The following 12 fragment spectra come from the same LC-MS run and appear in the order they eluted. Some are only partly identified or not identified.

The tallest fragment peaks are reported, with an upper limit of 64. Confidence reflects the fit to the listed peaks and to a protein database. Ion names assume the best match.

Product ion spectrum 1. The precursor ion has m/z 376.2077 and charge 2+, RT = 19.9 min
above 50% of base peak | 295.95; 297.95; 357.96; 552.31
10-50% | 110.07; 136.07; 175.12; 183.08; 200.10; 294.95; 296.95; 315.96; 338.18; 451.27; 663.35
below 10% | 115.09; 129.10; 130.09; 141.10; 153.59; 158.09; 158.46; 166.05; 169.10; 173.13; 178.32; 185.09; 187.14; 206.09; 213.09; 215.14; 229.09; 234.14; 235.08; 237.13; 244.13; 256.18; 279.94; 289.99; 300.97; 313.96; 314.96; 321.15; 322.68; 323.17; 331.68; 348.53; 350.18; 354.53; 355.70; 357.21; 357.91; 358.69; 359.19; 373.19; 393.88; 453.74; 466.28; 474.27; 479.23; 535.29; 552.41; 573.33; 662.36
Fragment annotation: none
Plausible peptides: none found

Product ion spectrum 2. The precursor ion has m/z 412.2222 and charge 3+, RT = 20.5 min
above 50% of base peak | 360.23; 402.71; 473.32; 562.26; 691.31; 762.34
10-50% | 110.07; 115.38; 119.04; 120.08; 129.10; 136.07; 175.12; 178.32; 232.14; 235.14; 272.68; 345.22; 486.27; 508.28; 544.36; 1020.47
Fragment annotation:
360.23,y3 +GRK
473.32,y4 +L
544.36,y5 +A
272.68,y5^2
562.26,b4
691.31,b5 +E
762.34,b6 +A
129.10,y1-18
120.08,immonium F
Plausible peptides: {"FREEEALGRK": 0.90}
Modifications: none; Intensity explained: 57%; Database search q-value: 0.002; Residues the ladder does not order: F1-E4, G8-K10

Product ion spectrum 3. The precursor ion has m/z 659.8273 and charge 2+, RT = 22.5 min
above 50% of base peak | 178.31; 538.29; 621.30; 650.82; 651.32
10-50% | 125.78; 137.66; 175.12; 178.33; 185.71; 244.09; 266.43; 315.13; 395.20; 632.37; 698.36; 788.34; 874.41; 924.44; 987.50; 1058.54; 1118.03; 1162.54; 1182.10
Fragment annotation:
175.12,y1 +R
395.20,y3 +YG
621.30,y5 +PE
538.29,y9^2
244.09,b2 +NE
315.13,b3 +A
698.36,b6 +LNR
924.44,b8 +PE
874.41,y7-17
987.50,y8-17
1058.54,y9-17
650.82,parent-18^2
651.32,parent-17^2
Plausible peptides: {"NEALNRPEYGR": 0.85}
Modifications: none; Intensity explained: 70%; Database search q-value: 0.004; Source protein: BY PROTMAP: gi|647395577|emb|CDR37101.1| RHTO0S02e10792g1_1 [Rhodosporidium toruloides] (FGENESH: predicted gene_1.112, A0A0K3CAT2); Residues the ladder does not order: N1-E2, L4-R6, P7-E8, Y9-G10

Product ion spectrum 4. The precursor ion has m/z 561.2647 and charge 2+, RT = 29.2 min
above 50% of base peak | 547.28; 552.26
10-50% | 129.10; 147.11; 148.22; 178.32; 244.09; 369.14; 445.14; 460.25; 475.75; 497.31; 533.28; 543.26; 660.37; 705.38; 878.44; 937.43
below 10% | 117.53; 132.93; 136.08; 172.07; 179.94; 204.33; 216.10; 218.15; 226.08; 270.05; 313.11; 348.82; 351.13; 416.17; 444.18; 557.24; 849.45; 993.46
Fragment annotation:
460.25,y4
547.28,y5 +S
660.37,y6 +I
878.44,y8 +SM
993.46,y9 +D
244.09,b2 +QD
226.08,b2-18
313.11,b3-18
445.14,b4-17
557.24,b5-18
216.10,a2
552.26,parent-18^2
Plausible peptides: {"QDSMISPTSR": 0.95}
Modifications: none; Intensity explained: 58%; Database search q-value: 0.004; Source protein: BY PROTMAP: gi|647395577|emb|CDR37101.1| RHTO0S02e10792g1_1 [Rhodosporidium toruloides] (FGENESH: predicted gene_1.112, A0A0K3CAT2); Residues the ladder does not order: S3-M4, P7-R10

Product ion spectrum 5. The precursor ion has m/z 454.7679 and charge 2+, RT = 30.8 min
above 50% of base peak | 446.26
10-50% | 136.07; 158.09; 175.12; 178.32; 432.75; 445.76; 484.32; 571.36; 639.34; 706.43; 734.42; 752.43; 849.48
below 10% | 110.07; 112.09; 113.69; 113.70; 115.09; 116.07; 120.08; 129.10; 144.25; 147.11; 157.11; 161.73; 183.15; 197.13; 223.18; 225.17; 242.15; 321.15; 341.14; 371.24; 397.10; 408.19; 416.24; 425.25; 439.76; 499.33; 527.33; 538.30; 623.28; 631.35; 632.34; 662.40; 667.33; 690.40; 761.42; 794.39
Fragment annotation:
175.12,y1 +R
538.30,y4 +ISY
639.34,y5 +T
752.43,y6 +L
371.24,b3 +RLT
484.32,b4 +I
571.36,b5 +S
734.42,b6 +Y
157.11,y1-18
158.09,y1-17
321.15,y2-17
408.19,y3-17
706.43,a6
445.76,parent-18^2
446.26,parent-17^2
112.09,immonium R-17
136.07,immonium Y
Plausible peptides: {"RLTISYR": 0.95}
Modifications: none; Intensity explained: 63%; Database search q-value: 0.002; Residues the ladder does not order: none

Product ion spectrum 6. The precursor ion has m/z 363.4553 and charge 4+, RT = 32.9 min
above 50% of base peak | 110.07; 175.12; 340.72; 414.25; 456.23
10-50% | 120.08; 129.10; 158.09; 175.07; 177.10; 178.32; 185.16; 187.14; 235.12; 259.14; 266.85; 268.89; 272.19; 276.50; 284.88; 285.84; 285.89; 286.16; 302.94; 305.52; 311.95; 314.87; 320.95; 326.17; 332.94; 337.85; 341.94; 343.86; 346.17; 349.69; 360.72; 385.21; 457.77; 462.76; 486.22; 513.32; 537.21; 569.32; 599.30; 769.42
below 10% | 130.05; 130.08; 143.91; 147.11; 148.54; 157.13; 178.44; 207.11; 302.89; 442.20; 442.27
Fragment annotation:
175.12,y1 +R
456.23,y4 +GSH
569.32,y5 +I
486.22,b5
599.30,b6 +I
349.69,b7^2 +V
769.42,b8 +A
385.21,b8^2
158.09,y1-17
110.07,immonium H
Plausible peptides: {"GGHPHIVALIGSHR": 0.95}
Modifications: none; Intensity explained: 28%; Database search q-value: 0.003; Residues the ladder does not order: G1-H5, G11-H13

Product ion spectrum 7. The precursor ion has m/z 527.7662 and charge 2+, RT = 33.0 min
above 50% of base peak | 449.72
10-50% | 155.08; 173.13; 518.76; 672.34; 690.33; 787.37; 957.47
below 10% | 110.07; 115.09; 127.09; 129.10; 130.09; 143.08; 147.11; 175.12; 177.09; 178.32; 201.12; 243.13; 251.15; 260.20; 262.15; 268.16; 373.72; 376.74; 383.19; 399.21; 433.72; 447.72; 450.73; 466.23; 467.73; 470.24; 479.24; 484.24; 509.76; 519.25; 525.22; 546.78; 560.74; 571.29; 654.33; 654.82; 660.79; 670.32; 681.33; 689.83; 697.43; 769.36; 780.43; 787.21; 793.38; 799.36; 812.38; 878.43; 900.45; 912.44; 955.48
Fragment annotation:
175.12,y1 +R
262.15,y2 +S
654.33,y6
769.36,y7 +D
793.38,b8
155.08,b2-18
268.16,b3-18
383.19,b4-18
518.76,parent-18^2
519.25,parent-17^2
110.07,immonium H
Plausible peptides: {"ATLDAHSPSR": 0.50}

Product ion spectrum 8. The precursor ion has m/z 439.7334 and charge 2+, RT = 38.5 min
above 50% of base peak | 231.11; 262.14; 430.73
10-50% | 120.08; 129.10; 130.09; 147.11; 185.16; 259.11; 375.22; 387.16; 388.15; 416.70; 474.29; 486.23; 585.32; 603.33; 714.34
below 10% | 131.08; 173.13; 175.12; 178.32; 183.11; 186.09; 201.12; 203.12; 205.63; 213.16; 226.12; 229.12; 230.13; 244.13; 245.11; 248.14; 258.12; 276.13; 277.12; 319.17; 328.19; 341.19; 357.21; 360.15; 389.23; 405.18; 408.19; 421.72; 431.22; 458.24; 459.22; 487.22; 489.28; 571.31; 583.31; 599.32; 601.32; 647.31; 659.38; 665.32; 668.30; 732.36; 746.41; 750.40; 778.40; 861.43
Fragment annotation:
147.11,y1 +K
262.14,y2 +D
375.22,y3 +I
474.29,y4 +V
603.33,y5 +E
750.40,y6 +F
276.13,b2 +QF
405.18,b3 +E
732.36,b6 +VID
129.10,y1-18
130.09,y1-17
244.13,y2-18
245.11,y2-17
357.21,y3-18
585.32,y5-18
258.12,b2-18
259.11,b2-17
387.16,b3-18
388.15,b3-17
486.23,b4-18
487.22,b4-17
599.32,b5-18
714.34,b6-18
248.14,a2
430.73,parent-18^2
431.22,parent-17^2
185.16,VI-28 internal
201.12,EV-28 internal
213.16,VI internal
229.12,EV internal
277.12,FE internal
328.19,VID internal
120.08,immonium F
Plausible peptides: {"QFEVIDK": 0.95}
Modifications: none; Intensity explained: 77%; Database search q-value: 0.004; Residues the ladder does not order: none

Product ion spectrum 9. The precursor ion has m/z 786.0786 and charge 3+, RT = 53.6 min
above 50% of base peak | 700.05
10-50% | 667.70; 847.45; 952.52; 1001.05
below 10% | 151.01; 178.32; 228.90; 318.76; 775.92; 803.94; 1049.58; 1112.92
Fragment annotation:
803.94,y16^2
847.45,y17^2 +S
952.52,y19^2 +PL
1001.05,y20^2 +P
667.70,y20^3
1049.58,y21^2 +P
700.05,y21^3
Plausible peptides: {"EEPPPLSGPPAASLPSRPSVSQR": 0.60}

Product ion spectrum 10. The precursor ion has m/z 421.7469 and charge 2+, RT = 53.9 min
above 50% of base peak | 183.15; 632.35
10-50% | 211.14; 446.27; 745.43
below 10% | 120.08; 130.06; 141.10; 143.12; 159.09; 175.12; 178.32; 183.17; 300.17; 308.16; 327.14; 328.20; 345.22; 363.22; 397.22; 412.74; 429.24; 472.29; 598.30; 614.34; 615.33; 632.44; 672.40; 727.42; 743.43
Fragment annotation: none
Plausible peptides: not identified

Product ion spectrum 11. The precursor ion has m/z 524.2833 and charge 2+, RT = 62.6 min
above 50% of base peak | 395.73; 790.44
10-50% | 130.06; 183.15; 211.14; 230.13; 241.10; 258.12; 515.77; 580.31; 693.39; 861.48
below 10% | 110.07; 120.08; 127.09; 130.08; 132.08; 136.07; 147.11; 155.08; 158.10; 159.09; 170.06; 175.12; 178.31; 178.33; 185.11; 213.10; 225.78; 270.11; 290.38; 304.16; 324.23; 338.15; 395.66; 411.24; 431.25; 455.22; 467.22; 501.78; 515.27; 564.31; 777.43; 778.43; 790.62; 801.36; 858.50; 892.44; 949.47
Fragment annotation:
175.12,y1 +R
304.16,y2 +E
467.22,y3 +Y
580.31,y4 +L
693.39,y5 +L
790.44,y6 +P
395.73,y6^2
861.48,y7 +A
431.25,y7^2
258.12,b2 +WA
230.13,a2
515.77,parent-17^2
183.15,PL-28 internal
211.14,PL internal
324.23,PLL internal
136.07,immonium Y
159.09,immonium W
Plausible peptides: {"WAPLLYER": 0.99}
Modifications: none; Intensity explained: 79%; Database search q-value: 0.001; Residues the ladder does not order: none

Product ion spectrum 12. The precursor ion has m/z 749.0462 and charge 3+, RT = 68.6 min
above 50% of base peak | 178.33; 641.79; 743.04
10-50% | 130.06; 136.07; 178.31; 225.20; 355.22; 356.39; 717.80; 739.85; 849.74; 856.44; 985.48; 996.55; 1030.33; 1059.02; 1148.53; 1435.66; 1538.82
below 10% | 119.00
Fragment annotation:
856.44,y6
985.48,y7 +E
1148.53,y8 +Y
1435.66,y11 +GET
1059.02,y17^2
996.55,b9
355.22,b3-18
743.04,parent-18^3
136.07,immonium Y
Plausible peptides: {"KPFNPLLGETYEC(nem)IRPDK": 0.90}
Modifications: N-ethylmaleimide on C13; Intensity explained: 44%; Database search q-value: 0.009; Residues the ladder does not order: P2-L7, G8-E9, C13-K18

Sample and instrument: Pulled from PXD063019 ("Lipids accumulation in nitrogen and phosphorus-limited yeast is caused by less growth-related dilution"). Organisms in this study: Yarrowia lipolytica and Rhodotorula toruloides. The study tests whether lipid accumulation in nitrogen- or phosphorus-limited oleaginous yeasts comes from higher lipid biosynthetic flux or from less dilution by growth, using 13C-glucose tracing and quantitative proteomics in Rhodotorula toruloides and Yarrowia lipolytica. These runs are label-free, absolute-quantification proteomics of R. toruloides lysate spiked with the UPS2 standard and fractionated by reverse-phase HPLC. Recorded for this sample: strain: IFO0880; material: cells; method: label-free data-dependent acquisition, Orbitrap Fusion Lumos. Proteolysis was carried out with trypsin. Fragmentation: HCD.